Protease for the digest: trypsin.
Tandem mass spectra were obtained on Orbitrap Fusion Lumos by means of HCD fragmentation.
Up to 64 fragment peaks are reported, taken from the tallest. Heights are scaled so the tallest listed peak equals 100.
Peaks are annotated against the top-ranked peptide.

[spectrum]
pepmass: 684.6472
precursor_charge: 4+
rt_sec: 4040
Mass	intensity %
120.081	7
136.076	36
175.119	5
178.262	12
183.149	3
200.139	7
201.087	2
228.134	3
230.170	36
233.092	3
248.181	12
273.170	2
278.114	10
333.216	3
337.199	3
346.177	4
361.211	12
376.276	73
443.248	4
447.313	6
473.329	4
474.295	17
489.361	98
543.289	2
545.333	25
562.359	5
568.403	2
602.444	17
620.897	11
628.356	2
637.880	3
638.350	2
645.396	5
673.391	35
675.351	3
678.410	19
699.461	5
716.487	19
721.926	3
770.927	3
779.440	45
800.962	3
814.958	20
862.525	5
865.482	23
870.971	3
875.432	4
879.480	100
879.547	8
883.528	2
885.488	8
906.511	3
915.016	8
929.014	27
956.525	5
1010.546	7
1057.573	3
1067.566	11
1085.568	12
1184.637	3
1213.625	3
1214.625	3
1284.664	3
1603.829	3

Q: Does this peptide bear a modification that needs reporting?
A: Yes. Reportable: a TMT 6/10/11-plex tag on the N-terminus, a TMT 6/10/11-plex tag on K7 and a TMT 6/10/11-plex tag on K18.

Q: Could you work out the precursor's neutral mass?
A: That works out to 2734.560 Da: (m/z − 1.00728) × 4.

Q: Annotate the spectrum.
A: 376.276 (y(1)) | 489.361 (y(2)) | 602.444 (y(3)) | 716.487 (y(4)) | 879.547 (y(5)) | 361.211 (b(1)) | 474.295 (b(2)) | 545.333 (b(3)) | 673.391 (b(4)) | 883.528 (b(6)) | 620.897 (b(7)^2+) | 678.410 (b(8)^2+) | 721.926 (b(9)^2+) | 779.440 (b(10)^2+) | 814.958 (b(11)^2+) | 879.480 (b(12)^2+) | 929.014 (b(13)^2+) | 1010.546 (b(14)^2+) | 1067.566 (b(15)^2+) | 699.461 (y(4)-17) | 862.525 (y(5)-17) | 770.927 (b(10)-17^2+) | 870.971 (b(12)-17^2+) | 333.216 (a(1)) | 645.396 (a(4)) | 200.139 (internal NI-28) | 201.087 (internal AE) | 228.134 (internal NI) | 278.114 (internal YN) | 568.403 (internal PLK[+229.1629]) | 675.351 (internal K[+229.1629]DSD) | 885.488 (internal PLK[+229.1629]DSD) | 136.076 (Y immonium) | 230.170 (cleaved tag)

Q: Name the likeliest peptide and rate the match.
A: [+229.1629]-MLAQPLK[+229.1629]DSDAEVYNIIK[+229.1629]
ID confidence: 99%